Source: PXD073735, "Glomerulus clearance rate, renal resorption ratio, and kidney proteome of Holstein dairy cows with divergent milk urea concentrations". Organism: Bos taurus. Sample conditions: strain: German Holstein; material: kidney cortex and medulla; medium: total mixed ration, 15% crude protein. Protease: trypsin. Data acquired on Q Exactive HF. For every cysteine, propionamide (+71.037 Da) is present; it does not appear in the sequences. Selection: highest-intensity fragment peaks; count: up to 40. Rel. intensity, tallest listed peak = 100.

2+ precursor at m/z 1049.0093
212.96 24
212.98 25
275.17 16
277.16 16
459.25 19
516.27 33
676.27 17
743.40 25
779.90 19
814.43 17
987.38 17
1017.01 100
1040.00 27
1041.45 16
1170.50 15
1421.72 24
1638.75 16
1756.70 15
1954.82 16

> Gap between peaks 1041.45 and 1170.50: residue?
Gap: 129.05 | Match: glutamate (E) | Residue mass: 129.04

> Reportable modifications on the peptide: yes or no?
Modified: yes (oxidation on M3).

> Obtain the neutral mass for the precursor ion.
By the relation M = (m/z − 1.00728) × 2, M is 2096.004 Da.

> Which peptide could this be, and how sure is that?
YIM[Oxidation]DHHDIEIAGGLGPSAGK (prob. 0.99)

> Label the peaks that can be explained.
y3: 275.17
y5: 459.25
y6: 516.27
y9: 743.40
y10: 814.43
y15: 1421.72
y16^2+: 779.90
b2: 277.16
b5: 676.27
b8: 1041.45
b9: 1170.50
b15: 1638.75
p-CH4SO^2+: 1017.01
p-H2O^2+: 1040.00